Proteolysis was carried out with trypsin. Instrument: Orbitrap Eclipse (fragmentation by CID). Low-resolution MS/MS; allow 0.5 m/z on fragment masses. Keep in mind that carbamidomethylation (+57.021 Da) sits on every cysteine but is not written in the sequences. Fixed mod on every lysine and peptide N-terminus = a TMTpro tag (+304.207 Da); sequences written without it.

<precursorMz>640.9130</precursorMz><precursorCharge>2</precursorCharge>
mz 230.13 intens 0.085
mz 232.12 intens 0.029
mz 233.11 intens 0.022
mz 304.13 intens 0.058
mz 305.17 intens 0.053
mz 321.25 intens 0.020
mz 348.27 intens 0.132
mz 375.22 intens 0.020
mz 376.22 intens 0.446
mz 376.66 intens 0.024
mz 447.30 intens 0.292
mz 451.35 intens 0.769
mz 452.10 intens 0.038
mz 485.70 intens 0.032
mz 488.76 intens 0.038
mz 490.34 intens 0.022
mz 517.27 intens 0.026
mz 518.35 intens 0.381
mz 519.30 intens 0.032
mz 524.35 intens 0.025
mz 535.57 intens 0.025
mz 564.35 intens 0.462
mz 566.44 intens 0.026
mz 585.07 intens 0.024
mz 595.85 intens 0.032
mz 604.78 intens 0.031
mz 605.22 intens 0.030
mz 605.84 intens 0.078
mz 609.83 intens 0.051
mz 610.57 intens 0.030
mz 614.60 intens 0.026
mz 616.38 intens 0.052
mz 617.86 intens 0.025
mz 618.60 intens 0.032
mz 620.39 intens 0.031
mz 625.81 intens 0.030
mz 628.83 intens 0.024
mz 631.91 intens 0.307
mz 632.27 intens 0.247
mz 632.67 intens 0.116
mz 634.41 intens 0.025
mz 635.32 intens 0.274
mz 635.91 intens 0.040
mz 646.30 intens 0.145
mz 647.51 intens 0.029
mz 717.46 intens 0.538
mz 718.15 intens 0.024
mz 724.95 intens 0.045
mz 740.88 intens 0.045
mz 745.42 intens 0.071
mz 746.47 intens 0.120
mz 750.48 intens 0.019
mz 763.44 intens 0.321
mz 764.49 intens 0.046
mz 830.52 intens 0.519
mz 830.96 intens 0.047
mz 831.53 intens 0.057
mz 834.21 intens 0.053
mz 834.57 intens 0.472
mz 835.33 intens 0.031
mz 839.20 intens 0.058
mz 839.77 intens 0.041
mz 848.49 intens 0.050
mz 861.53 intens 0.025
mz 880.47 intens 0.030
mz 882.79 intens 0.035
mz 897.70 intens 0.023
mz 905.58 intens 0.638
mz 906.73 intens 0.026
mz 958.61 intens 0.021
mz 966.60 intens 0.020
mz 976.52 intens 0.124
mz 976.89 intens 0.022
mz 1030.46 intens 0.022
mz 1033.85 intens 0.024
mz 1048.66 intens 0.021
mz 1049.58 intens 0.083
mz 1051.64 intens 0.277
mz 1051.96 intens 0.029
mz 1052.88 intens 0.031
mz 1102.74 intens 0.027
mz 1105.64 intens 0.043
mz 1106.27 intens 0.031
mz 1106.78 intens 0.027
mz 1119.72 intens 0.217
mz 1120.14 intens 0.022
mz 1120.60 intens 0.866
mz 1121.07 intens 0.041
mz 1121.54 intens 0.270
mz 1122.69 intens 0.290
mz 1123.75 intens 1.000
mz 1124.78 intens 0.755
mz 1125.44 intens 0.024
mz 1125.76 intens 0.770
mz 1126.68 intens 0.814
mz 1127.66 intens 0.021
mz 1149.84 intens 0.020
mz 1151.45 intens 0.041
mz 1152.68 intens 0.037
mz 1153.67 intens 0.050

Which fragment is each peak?
- y(1) +K, 451.35
- y(2) +L, 564.35
- y(3) +A, 635.32
- y(4) +Q, 763.44
- y(5) +A, 834.57
- y(6) +A, 905.58
- b(1) +A, 376.22
- b(2) +A, 447.30
- b(3) +A, 518.35
- b(4) +Q, 646.30
- b(5) +A, 717.46
- b(6) +L, 830.52
- y(4)-NH3, 746.47
- a(1), 348.27
- a(3), 490.34
- prec-H2O++, 631.91
- b(3) M+1, 519.30
- y(4) M+1, 764.49
- y(6) M+1, 906.73

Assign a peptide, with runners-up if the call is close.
{"AAAQALK": 0.99}

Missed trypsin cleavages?
No.

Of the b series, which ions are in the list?
b1, b2, b3, b4, b5 and b6.

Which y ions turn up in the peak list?
y1, y2, y3, y4, y5 and y6.

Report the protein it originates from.
Dihydrolipoamide acetyltransferase component of pyruvate dehydrogenase complex (sucB, A0ABY3WPU2), residues 421 to 427 (shared; other genes: 1).